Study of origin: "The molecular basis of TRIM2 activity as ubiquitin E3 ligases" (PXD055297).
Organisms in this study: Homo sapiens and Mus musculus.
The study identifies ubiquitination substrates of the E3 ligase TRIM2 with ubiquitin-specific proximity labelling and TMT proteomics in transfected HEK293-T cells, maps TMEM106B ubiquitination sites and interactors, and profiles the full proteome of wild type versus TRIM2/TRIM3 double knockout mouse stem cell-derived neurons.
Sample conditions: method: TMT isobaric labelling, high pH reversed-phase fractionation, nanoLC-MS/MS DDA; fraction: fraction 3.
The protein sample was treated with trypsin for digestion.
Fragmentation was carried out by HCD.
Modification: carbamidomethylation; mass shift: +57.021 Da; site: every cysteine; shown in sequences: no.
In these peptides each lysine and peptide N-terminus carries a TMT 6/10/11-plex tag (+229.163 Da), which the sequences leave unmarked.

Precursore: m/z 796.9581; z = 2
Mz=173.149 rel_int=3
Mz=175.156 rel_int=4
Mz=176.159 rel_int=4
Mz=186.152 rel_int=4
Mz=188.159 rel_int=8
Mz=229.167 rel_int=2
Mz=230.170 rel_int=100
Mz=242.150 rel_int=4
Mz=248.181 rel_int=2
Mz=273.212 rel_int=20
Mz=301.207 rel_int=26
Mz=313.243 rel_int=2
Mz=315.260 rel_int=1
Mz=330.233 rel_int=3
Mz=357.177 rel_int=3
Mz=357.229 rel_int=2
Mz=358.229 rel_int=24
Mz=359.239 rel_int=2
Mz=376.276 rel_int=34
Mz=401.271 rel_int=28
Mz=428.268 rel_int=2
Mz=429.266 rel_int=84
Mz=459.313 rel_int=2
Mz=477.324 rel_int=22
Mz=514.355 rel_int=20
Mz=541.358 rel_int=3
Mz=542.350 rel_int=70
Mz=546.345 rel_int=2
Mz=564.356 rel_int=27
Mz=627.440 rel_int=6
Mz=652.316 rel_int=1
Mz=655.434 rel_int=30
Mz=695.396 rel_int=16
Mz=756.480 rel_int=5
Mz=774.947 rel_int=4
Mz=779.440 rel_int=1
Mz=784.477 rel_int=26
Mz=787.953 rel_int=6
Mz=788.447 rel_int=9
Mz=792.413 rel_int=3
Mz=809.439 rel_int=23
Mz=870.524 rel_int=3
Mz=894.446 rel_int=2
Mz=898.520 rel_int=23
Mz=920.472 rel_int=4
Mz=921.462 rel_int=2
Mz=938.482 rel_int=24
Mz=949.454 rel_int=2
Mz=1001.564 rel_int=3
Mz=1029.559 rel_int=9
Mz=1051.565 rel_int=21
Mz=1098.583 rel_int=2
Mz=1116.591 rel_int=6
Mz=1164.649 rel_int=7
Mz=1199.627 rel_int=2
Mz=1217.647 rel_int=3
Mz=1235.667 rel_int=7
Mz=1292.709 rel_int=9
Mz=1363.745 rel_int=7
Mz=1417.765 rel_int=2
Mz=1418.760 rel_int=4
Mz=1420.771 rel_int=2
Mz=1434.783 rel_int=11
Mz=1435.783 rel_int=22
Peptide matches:
1) AGAIIENMSTK, 99%
Mods: only the fixed ones | Calculated monoisotopic mass: 1591.9009 Da | Intensity explained: 87% | Backbone bonds with an ion: 10 of 10 | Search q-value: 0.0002
Ions assigned:
* 376.276 = y1
* 477.324 = y2
* 564.356 = y3
* 695.396 = y4
* 809.439 = y5
* 938.482 = y6
* 1051.565 = y7
* 1164.649 = y8
* 1292.709 = y10
* 301.207 = b1
* 358.229 = b2
* 429.266 = b3
* 542.350 = b4
* 655.434 = b5
* 784.477 = b6
* 898.520 = b7
* 1029.559 = b8
* 1116.591 = b9
* 1217.647 = b10
* 459.313 = y2-18
* 546.345 = y3-18
* 792.413 = y5-17
* 920.472 = y6-18
* 921.462 = y6-17
* 1098.583 = b9-18
* 1199.627 = b10-18
* 273.212 = a1
* 330.233 = a2
* 401.271 = a3
* 514.355 = a4
* 627.440 = a5
* 756.480 = a6
* 870.524 = a7
* 1001.564 = a8
* 787.953 = precursor-18^2
* 788.447 = precursor-17^2
* 242.150 = int(GAI)
* 357.177 = int(IEN)
* 230.170 = cleaved tag